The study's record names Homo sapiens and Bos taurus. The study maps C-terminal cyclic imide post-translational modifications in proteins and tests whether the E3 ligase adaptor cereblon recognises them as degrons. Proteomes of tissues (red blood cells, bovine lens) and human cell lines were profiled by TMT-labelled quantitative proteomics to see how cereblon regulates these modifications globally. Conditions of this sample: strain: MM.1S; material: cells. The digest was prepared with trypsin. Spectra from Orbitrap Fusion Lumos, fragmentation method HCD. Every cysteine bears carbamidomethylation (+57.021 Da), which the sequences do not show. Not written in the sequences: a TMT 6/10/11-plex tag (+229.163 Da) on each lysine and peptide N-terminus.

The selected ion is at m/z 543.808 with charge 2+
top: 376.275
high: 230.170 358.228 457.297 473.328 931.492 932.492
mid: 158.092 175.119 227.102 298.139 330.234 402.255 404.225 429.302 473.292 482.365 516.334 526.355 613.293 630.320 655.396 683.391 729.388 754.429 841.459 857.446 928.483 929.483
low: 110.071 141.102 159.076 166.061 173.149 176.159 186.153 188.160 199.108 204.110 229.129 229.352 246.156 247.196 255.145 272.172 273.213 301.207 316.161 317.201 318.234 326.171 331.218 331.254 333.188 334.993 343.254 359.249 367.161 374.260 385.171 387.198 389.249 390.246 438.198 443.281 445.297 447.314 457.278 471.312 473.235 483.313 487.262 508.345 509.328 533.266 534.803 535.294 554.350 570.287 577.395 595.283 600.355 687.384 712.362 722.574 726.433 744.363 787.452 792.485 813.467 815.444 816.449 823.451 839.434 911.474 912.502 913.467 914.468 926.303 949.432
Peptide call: QVPEASAR
Match probability: 99%
Modified residues: only the fixed ones
Formula: C43[13C]4H80N13[15N]O15
Matched intensity: 45%
Cleavages seen: 7 of 7
Neutral mass: 1085.601 Da
Order not shown by the fragments: none
Ions assigned:
* 158.092 = y1-NH3
* 175.119 = y1
* 229.129 = y2-NH3
* 230.170 = whole tag
* 246.156 = y2
* 298.139 = int. PEA
* 316.161 = y3-NH3
* 326.171 = int. VPE
* 330.234 = a1
* 333.188 = y3
* 358.228 = b1
* 385.171 = int. PEAS
* 387.198 = y4-NH3
* 404.225 = y4
* 429.302 = a2
* 457.297 = b2
* 526.355 = a3
* 533.266 = y5
* 534.803 = precursor-H2O(2+)
* 535.294 = precursor-NH3(2+)
* 554.350 = b3
* 613.293 = y6-NH3
* 630.320 = y6
* 655.396 = a4
* 683.391 = b4
* 712.362 = y7-NH3
* 726.433 = a5
* 729.388 = y7
* 754.429 = b5
* 813.467 = a6
* 823.451 = b6-H2O
* 841.459 = b6
* 912.502 = b7